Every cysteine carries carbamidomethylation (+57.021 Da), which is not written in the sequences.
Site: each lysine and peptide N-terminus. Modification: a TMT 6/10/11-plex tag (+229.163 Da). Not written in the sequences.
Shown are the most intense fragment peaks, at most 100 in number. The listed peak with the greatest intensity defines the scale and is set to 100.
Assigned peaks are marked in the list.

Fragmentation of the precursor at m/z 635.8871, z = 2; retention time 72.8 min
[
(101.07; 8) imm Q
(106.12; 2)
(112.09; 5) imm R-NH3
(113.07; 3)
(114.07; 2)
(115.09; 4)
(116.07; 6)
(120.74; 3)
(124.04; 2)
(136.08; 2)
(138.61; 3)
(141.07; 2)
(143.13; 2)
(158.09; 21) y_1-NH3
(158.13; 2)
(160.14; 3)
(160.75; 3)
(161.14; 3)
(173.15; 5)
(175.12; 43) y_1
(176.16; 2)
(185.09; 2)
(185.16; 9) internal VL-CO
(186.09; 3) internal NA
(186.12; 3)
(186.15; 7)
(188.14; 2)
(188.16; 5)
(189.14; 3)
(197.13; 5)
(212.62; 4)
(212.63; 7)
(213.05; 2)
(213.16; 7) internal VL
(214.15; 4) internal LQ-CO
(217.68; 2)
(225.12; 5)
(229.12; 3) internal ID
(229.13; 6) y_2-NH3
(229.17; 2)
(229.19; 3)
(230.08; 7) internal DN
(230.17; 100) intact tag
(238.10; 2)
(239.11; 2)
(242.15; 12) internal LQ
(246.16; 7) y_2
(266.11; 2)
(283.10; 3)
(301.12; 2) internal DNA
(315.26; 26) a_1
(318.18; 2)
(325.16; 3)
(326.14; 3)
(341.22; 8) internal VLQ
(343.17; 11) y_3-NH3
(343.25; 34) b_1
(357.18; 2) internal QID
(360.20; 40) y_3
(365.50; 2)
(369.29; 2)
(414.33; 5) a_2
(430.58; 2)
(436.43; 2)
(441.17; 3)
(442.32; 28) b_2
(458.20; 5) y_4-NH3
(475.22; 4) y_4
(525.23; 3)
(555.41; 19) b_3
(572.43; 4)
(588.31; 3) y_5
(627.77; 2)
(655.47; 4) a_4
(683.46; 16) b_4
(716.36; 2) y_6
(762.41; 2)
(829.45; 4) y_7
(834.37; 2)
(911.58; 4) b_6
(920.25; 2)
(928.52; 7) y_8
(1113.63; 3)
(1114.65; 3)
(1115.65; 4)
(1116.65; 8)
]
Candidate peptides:
1. IVLQIDNAR	99%
Molecular formula: C53[13C]4H100N15[15N]O16
Monoisotopic mass: 1269.7608 Da
Precursor error: -0.9 ppm
Explained intensity: 74%
Cleavages seen: 8 of 8
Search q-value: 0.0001
Observed mass: 1269.760 Da
Residues whose order the peaks leave open: none

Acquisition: The biological source of the sample is Homo sapiens. Sample details: strain: HEK293; material: cell lysate; treatment: anti-myc co-immunoprecipitation (PMP22 bait); extract: anti-myc immunoprecipitate; method: TMT 6-plex, MudPIT LC-MS/MS. Protease for the digest: trypsin. Fragmentation used: HCD.